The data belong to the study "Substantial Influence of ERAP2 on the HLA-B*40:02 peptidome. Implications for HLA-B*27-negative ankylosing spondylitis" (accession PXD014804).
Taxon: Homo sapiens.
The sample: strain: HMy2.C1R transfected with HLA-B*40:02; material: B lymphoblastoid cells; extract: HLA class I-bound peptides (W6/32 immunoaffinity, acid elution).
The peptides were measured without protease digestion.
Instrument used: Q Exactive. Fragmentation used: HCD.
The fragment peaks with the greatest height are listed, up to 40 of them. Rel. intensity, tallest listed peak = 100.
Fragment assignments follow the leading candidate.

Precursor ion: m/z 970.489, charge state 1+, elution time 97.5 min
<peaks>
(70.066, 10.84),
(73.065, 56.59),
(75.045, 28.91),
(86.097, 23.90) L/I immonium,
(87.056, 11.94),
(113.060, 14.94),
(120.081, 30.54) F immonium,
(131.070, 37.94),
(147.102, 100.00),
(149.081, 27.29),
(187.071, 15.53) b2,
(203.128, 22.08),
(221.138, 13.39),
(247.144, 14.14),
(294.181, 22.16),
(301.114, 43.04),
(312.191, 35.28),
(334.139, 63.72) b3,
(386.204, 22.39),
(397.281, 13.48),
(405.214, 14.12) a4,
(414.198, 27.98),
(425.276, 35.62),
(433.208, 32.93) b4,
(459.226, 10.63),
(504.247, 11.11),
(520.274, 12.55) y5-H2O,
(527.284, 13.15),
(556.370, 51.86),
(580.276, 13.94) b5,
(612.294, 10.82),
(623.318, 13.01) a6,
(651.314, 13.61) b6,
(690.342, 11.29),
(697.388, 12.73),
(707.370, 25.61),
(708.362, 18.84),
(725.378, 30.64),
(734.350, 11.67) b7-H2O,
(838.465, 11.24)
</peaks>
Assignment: GEFVFATSL
Confidence: 99%
Elemental formula: C46H67N9O14; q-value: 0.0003; Protein match: DNA ligase 1 (LIG1, P18858); Residues: 691-699; Protein's organism: Homo sapiens; Observed mass: 969.482 Da
Probably mixed in: GENLPTIIL [z=1] - 301.114 b3, 414.198 b4, 556.370 y5, 612.294 b6, 725.378 b7, 838.465 b8